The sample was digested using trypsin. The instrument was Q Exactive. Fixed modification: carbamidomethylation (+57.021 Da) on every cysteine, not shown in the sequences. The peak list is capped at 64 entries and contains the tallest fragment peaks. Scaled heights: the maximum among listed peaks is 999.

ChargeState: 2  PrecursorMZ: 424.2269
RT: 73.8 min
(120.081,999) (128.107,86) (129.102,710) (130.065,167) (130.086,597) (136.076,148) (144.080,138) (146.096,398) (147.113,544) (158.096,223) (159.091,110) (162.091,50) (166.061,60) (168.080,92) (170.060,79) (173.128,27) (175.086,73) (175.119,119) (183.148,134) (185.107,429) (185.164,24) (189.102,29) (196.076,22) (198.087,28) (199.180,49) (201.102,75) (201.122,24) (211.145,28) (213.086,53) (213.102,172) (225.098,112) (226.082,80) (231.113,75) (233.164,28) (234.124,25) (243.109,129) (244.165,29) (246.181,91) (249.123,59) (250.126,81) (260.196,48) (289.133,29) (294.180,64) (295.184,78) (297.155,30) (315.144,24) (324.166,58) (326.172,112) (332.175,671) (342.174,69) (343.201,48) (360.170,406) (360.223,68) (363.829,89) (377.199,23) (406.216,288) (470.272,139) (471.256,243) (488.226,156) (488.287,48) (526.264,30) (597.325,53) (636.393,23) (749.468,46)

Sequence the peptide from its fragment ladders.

Converting the precursor at m/z 424.2269 (2+) to neutral mass gives 846.439 Da.

y series | from C-terminus | start H2O + H+ (19.018):
y1 147.113: +128.095 = K
y2 246.181: +99.068 = V
y3 360.223: +114.042 = N
y4 488.287: +128.064 = Q
Delta (MH+ - last y): 359.16 = a stretch that the mass alone does not identify

b-ion series, N-terminus onward, starting at 1.007 (a proton):
b2 289.133: +288.126 = tentatively C(+57.02) + K, order unknown
b3 360.170: +71.037 = A
b4 488.226: +128.056 = Q
From the last b ion up to MH+ less water: 341.21 = a stretch that the mass alone does not identify

That gives (288.126 Da)AQNVK; these steps do not settle the rest.

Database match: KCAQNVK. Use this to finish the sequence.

KC(+57.02) accounts for the 288.126 gap (calc. 288.126).
Total: 846.438 Da calculated, 846.439 Da from the precursor.

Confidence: 98%
Annotation:
ion	m/z
y1-18	129.102
y1-17	130.086
y1	147.113
y2	246.181
b2	289.133
a3	332.175
b6-18^2	342.174
y3-17	343.201
b3	360.170
y3	360.223
y4-18	470.272
y4-17	471.256
b4	488.226
y4	488.287